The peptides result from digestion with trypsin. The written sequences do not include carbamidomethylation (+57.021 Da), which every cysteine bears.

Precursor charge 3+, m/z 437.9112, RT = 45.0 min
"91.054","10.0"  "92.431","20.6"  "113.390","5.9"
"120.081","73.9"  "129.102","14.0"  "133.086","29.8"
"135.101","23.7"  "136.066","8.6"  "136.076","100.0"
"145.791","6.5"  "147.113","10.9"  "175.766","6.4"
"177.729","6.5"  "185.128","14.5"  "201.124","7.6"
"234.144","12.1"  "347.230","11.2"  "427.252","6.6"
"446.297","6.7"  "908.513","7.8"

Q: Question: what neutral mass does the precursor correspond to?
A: The neutral mass is 1310.712 Da, from (m/z − 1.00728) × 3.

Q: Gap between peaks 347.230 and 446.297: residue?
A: Peak-to-peak difference 99.067; matches valine (V), residue mass 99.068.

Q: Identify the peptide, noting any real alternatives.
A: IALEFYEVLSK [confident, 99%]

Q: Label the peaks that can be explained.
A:
120.081 Imm-F
129.102 y_1-H2O
136.076 Imm-Y
147.113 y_1
185.128 b_2
201.124 internal LS
234.144 y_2
347.230 y_3
427.252 b_4
446.297 y_4

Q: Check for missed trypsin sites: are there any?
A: Zero missed sites.

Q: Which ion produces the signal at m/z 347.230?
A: For m/z 347.230, the assignment is y_3: the last 3 residues (LSK), charge 1+.